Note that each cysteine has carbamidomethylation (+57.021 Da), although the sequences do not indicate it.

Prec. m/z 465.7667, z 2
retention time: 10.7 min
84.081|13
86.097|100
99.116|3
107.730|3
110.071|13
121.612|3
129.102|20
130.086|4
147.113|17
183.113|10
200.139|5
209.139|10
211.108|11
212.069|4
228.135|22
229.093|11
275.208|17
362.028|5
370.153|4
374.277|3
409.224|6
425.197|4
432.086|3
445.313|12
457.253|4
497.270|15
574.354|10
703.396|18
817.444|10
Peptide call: LNEEAVKK
Assignment confidence: confident
Modifications: none
Precursor mass error: +0.7 ppm
Bonds covered: 7 of 7
From protein: Alpha-2-macroglobulin (A2M, P01023)
Position in protein: 1170-1177
Order not fixed by the main ion series: none
Matched peaks: {"86.097": "immonium L/I", "228.135": "b2", "129.102": "y1-H2O", "703.396": "y6", "147.113": "y1", "275.208": "y2", "84.081": "immonium K-NH3", "445.313": "y4", "211.108": "b2-NH3", "817.444": "y7", "574.354": "y5", "409.224": "y7²⁺", "200.139": "a2", "457.253": "precursor-NH3²⁺", "130.086": "y1-NH3", "374.277": "y3"}

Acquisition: This sample is of Homo sapiens origin. The sample: material: depleted plasma; treatment: adalimumab; clinical group: axial spondyloarthritis, responder. The enzyme used for digestion was trypsin. Spectrometer: Q Exactive HF.